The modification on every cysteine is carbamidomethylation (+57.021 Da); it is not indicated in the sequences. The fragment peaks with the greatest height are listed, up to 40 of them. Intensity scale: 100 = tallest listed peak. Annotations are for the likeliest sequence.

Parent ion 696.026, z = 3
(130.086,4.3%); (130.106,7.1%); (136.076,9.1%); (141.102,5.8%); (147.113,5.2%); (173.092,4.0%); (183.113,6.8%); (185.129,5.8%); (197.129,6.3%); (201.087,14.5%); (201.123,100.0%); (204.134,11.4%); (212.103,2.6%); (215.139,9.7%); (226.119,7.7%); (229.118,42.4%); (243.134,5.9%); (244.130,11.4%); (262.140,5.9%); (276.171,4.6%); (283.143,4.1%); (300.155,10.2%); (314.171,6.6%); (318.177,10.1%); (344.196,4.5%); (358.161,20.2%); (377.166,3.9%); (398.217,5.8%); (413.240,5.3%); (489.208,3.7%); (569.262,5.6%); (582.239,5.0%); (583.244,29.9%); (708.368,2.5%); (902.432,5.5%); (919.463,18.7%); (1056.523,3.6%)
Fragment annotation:
* 147.11 = y1
* 204.13 = y2
* 318.18 = y3
* 708.37 = y6
* 919.46 = y8
* 1056.52 = y9
* 229.12 = b2
* 358.16 = b3
* 130.09 = y1-NH3
* 902.43 = y8-NH3
* 201.12 = a2
* 173.09 = internal AE-CO
* 185.13 = internal IA
* 201.09 = internal AE
* 212.10 = internal PN
* 215.14 = internal LE-CO
* 243.13 = internal LE
* 300.16 = internal AEV
* 314.17 = internal EIA
* 398.22 = internal LFH
* 413.24 = internal IAEV
* 489.21 = internal PNYN
* 136.08 = Y immonium
Candidate: DLEIAEVLFHPNYNINGK - fairly high, 90%
Formula: C95H144N24O29 | Calculated monoisotopic mass: 2085.0531 Da | Cleavages seen: 8 of 17 | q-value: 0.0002 | Stretches of unproven order: D1-L2, I4-F9, P11-N12, Y13-I15

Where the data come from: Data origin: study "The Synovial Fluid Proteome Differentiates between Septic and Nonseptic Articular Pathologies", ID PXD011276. Sample from Equus caballus. Recorded for this sample: material: synovial fluid; health: osteochondrosis; extract: ProteoMiner low-abundance protein enrichment, on-bead tryptic digest. The proteins underwent trypsin digestion. MS used: Q Exactive.